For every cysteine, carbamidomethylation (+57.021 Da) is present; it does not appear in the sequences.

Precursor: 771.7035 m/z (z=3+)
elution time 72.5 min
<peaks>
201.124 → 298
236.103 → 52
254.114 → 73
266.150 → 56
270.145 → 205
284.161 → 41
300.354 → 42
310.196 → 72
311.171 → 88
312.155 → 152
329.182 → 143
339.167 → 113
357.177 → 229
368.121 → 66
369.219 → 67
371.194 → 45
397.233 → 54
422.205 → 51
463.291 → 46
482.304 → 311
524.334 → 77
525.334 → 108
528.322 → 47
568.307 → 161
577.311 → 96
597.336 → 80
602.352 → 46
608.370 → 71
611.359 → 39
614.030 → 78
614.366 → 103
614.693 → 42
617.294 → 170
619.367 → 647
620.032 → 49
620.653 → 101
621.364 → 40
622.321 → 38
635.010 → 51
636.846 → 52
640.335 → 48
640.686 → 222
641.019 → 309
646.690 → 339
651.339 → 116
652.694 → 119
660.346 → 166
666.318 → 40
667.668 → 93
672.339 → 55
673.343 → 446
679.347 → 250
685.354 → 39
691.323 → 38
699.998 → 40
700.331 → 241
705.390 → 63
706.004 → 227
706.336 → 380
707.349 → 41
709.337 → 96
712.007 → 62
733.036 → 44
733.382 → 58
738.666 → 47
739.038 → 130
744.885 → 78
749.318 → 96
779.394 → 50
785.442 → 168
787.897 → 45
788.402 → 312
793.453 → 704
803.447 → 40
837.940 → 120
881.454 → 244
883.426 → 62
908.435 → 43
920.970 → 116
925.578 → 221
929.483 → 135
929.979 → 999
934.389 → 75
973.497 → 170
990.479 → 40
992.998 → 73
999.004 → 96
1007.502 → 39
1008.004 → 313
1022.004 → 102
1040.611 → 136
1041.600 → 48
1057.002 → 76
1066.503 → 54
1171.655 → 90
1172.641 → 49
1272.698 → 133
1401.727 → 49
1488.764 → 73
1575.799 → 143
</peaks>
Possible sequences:
1. SIS(+79.97)SPSVSSETMDK(+4.03)PVDLSTR(+6.02) (90%)
2. SISS(+79.97)PSVSSETMDK(+4.03)PVDLSTR(+6.02) (5%)
The fragments leave the site open.
Modifications: phosphorylation on S3, a SILAC label on K14 and a heavy SILAC label on R21
Mass error: +1.5 ppm
Explained intensity: 45%
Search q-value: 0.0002
Ion assignments (best match): 201.124 -> b2 | 266.150 -> internal-PSV-H2O | 270.145 -> b3-H3PO4 | 284.161 -> internal-PSV | 312.155 -> internal-PVD | 357.177 -> b4-H3PO4 | 368.121 -> b3 | 369.219 -> y3 | 371.194 -> internal-SPSV | 397.233 -> y7++ | 463.291 -> y8++ | 482.304 -> y4 | 577.311 -> y10-H2O++ | 597.336 -> y5 | 636.846 -> y11++ | 640.335 -> b7-H3PO4 | 739.038 -> p-H3PO4+++ | 744.885 -> y13++ | 779.394 -> y14-H2O++ | 788.402 -> y14++ | 793.453 -> y7 | 837.940 -> y15++ | 881.454 -> y16++ | 920.970 -> y17-H2O++ | 925.578 -> y8 | 929.979 -> y17++ | 973.497 -> y18++ | 1008.004 -> y19-H3PO4++ | 1040.611 -> y9 | 1057.002 -> y19++ | 1171.655 -> y10 | 1272.698 -> y11 | 1401.727 -> y12 | 1488.764 -> y13 | 1575.799 -> y14

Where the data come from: This one is from Homo sapiens. Conditions of this sample: strain: Jurkat (CD22BBz CAR clone) co-incubated with NALM6; material: cells; time: 15 min co-incubation; extract: phosphopeptides (TiO2 and Fe-NTA enrichment); fraction: high pH fraction 11. Digestion of the proteins employed trypsin. Instrument: Q Exactive HF-X; fragmentation: HCD.